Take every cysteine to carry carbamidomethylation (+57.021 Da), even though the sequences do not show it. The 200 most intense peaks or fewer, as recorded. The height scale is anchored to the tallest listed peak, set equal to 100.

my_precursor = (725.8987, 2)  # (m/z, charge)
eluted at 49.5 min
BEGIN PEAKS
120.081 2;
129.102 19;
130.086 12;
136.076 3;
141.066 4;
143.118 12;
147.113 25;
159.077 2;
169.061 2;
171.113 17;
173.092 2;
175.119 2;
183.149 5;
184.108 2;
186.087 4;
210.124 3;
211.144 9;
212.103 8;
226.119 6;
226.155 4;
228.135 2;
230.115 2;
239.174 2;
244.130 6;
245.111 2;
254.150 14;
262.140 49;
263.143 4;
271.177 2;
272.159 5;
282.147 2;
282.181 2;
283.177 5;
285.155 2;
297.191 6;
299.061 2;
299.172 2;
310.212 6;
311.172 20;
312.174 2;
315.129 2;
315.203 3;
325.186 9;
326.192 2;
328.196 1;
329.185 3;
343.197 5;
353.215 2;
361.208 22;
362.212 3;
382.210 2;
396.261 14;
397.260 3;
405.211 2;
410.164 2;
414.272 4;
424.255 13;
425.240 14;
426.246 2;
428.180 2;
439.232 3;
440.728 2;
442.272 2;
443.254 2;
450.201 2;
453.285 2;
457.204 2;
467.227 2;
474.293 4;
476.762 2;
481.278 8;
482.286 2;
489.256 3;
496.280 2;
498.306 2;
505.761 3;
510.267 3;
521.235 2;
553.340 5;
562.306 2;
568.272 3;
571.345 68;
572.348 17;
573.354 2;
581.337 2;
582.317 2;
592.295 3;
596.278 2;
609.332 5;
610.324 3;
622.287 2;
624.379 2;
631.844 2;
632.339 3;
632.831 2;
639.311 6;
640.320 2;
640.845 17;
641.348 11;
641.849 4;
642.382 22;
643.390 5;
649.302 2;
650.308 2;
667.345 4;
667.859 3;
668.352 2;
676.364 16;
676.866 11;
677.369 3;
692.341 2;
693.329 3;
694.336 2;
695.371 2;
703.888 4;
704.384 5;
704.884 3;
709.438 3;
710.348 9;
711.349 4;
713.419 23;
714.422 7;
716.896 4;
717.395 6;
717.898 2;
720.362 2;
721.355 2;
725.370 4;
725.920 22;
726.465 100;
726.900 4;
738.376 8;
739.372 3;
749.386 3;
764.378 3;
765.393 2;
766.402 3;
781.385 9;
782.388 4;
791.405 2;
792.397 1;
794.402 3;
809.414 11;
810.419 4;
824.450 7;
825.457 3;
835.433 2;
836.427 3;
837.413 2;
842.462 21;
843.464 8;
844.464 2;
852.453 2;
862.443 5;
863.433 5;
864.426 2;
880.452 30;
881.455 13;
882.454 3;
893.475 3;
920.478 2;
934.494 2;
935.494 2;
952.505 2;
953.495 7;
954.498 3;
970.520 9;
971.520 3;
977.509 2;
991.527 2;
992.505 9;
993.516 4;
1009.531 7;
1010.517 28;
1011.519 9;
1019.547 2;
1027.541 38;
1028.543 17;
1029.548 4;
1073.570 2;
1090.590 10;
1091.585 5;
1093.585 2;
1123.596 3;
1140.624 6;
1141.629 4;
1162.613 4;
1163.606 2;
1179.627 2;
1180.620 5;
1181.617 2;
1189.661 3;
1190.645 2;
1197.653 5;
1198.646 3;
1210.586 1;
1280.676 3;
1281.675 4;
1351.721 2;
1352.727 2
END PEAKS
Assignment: VAT(-h2o)GLGQEAAPLVDK
Probability correct: 0.85
Could also be: something unlisted 0.15
Matched intensity: 70%
Backbone bonds with an ion: 14 of 14
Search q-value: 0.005
Taxon: Dicentrarchus labrax
Observed mass: 1449.783 Da
Stretches of unproven order: none
Peak labels: y5 at 571.345; y2 at 262.140; y10 at 1027.541; b10 at 880.452; y10-NH3 at 1010.517; y1 at 147.113; y7 at 713.419; y3 at 361.208; y6 at 642.382; y8 at 842.462; b4 at 311.172; y1-H2O at 129.102; b2 at 171.113; y13++ at 640.845; y5 isotope at 572.348; y10 isotope at 1028.543; y14++ at 676.364; a5 at 396.261; b3 at 254.150; int(PLVD) at 425.240; b10 isotope at 881.455; b5 at 424.255; a2 at 143.118; y1-NH3 at 130.086; y13++ isotope at 641.348; y14++ isotope at 676.866; b9 at 809.414; b12 at 1090.590; int(AT(-h2o)GL) at 325.186; y10-NH3 isotope at 1011.519; int(PL) at 211.144; y9 at 970.520; int(AT(-h2o)G) at 212.103; y8 isotope at 843.464; b8 at 738.376; b6 at 481.278; y8-H2O at 824.450; y7 isotope at 714.422; y9-NH3 at 953.495; y10-H2O at 1009.531; y11 at 1140.624; precursor-H2O++ isotope at 717.395; y2-H2O at 244.130; int(PLV) at 310.212; b12 isotope at 1091.585; y12 at 1197.653; y6 isotope at 643.390; b7 at 609.332; int(PL-CO) at 183.149; y5-H2O at 553.340; a4 at 283.177; y12-NH3 at 1180.620; y3-H2O at 343.197; b10-NH3 at 863.433; b10-H2O at 862.443; y2 isotope at 263.143; precursor-H2O++ at 716.896; a3 at 226.155; y13 isotope at 1281.675; y11 isotope at 1141.629; y10 2nd isotope at 1029.548; int(GQ) at 186.087; y4 at 474.293; y13++ 2nd isotope at 641.849; int(T(-h2o)G) at 141.066; b9 isotope at 810.419; a5 isotope at 397.260; y9 isotope at 971.520; y14++ 2nd isotope at 677.369; y12 isotope at 1198.646; y13 at 1280.676; b13 at 1189.661; y3 isotope at 362.212; y11-NH3 at 1123.596; b10 2nd isotope at 882.454; y8-H2O isotope at 825.457; y10-NH3++ at 505.761; y9-NH3 isotope at 954.498; a10 at 852.453; b4 isotope at 312.174; y12-NH3 isotope at 1181.617; int(PLVD) isotope at 426.246; a7 at 581.337; a6 at 453.285; y9-H2O++ at 476.762; b8-H2O at 720.362; precursor-H2O++ 2nd isotope at 717.898; y5 2nd isotope at 573.354; y13-H2O++ at 631.844; b6 isotope at 482.286; y11-NH3++ at 562.306; y2-NH3 at 245.111; int(AAPL) at 353.215; y14 at 1351.721; b9-H2O at 791.405; b11 at 977.509; y14 isotope at 1352.727; int(LGQ) at 299.172; int(GLG) at 228.135; y8 2nd isotope at 844.464; b12-NH3 at 1073.570; int(AT(-h2o)GL) isotope at 326.192; y12-H2O at 1179.627; y9-H2O at 952.505; int(GQE) at 315.129; b8-NH3 at 721.355; int(APL) at 282.181

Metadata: Sample organism: Dicentrarchus labrax. Recorded for this sample: material: blood serum. The protein sample was treated with trypsin for digestion. Note that the instrument was Orbitrap Exploris 480.